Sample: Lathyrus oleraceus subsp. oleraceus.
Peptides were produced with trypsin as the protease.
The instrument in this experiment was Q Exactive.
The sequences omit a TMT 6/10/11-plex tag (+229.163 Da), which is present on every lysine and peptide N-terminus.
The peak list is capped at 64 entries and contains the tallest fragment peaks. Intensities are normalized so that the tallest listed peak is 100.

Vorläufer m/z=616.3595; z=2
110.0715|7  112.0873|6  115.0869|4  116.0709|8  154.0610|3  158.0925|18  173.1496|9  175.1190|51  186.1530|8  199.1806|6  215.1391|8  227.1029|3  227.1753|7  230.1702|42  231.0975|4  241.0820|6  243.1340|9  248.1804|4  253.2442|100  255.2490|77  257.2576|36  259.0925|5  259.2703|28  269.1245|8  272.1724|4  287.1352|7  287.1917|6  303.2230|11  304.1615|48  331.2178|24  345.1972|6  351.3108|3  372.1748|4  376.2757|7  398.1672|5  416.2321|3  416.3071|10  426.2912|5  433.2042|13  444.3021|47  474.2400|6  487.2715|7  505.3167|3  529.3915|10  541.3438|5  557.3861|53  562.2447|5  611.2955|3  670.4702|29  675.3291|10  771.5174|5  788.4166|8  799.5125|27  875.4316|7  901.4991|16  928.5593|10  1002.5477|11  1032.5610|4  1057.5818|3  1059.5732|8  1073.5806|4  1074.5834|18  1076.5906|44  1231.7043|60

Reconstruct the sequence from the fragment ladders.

Precursor: m/z 616.3595; charge: 2+; neutral mass: 1230.704 Da.

Reading the y ions from the C-terminus, with water plus a proton (19.018) as the start:
y1 175.1190: +156.1012 = R
y2 304.1615: +129.0425 = E
y3 433.2042: +129.0427 = E
y4 562.2447: +129.0405 = E
y5 675.3291: +113.0844 = L/I
y6 788.4166: +113.0875 = L/I
y7 901.4991: +113.0825 = L/I
Delta mass, final y ion to intact peptide (MH+): 330.21 = T with the terminal +229.16

The b series goes from the N-terminus, and its starting value is a proton (1.007):
b1 331.2178: +330.2105 = T with the terminal +229.16
b2 444.3021: +113.0843 = L/I
b3 557.3861: +113.0840 = L/I
b4 670.4702: +113.0841 = L/I
b5 799.5125: +129.0423 = E
b6 928.5593: +129.0468 = E
The whole peptide (MH+ - H2O) lies 285.14 above the last b ion, matching possibly E + R, or V + W

Peptide match TLILEEER; calc. mass 1230.702 Da. Telling L from I takes more than these masses.

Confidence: 99%
Peak assignments: Imm-R-NH3 = 112.0873, y1-NH3 = 158.0925, y1 = 175.1190, internal LI-CO = 199.1806, internal LE-CO = 215.1391, internal LI = 227.1753, tag ion = 230.1702, internal EE-CO = 231.0975, internal EE-H2O = 241.0820, internal LE = 243.1340, internal EE = 259.0925, y2-NH3 = 287.1352, a1 = 303.2230, y2 = 304.1615, b1 = 331.2178, internal LEE = 372.1748, a2 = 416.3071, b2-H2O = 426.2912, y3 = 433.2042, b2 = 444.3021, a3 = 529.3915, b3 = 557.3861, y4 = 562.2447, b4 = 670.4702, y5 = 675.3291, a5 = 771.5174, y6 = 788.4166, b5 = 799.5125, y7 = 901.4991, b6 = 928.5593, prec = 1231.7043